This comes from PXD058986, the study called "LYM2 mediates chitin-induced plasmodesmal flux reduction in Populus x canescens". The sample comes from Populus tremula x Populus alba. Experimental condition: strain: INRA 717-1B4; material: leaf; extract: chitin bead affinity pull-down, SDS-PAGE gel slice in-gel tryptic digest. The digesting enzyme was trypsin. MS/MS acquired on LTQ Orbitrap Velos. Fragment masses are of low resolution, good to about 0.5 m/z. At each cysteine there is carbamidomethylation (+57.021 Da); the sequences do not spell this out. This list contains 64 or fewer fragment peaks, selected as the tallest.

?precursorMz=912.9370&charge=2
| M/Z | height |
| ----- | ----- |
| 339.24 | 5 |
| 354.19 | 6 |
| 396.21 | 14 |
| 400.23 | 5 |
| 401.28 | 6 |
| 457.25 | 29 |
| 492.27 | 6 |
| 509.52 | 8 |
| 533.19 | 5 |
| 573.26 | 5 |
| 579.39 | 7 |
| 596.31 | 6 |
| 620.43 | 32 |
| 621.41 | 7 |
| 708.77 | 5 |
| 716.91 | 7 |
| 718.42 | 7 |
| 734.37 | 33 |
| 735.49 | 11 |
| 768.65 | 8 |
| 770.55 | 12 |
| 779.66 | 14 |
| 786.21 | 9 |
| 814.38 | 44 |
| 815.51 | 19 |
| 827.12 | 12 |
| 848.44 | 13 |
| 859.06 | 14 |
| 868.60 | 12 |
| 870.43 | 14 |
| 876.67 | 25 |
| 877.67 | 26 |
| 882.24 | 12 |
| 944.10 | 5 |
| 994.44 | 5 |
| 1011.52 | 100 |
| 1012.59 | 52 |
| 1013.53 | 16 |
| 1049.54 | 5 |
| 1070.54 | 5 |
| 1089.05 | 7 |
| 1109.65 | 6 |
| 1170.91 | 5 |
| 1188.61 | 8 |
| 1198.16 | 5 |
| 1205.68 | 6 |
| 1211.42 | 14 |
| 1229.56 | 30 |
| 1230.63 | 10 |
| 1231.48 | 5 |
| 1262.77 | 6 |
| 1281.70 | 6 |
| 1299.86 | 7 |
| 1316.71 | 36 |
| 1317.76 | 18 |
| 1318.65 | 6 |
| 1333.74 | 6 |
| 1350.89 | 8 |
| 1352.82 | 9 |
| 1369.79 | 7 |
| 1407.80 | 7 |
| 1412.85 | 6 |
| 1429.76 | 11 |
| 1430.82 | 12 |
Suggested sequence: GPLQLSW[Dioxidation]NYNYGPAGR [uncertain]; GPIQLSW[Dioxidation]NYNYGPAGR [uncertain]
Mass alone cannot separate the I and L versions.
Peak labels, assuming the first:
mz,ion
1011.52,y9
1012.59,y9 13C
814.38,b7
1316.71,y11
734.37,y7
620.43,y6
1229.56,y10
457.25,y5
815.51,b7 13C
1317.76,y11 13C
396.21,b4
779.66,y13^2+
770.55,y13-H2O^2+
1430.82,y12 13C
827.12,y14-H2O^2+
1429.76,y12
735.49,y7 13C
1230.63,y10 13C
1188.61,b10-NH3
509.52,b5
1407.80,b12-H2O
621.41,y6 13C
579.39,b6-NH3
596.31,b6
492.27,b5-NH3
1205.68,b10
994.44,y9-NH3
400.23,y4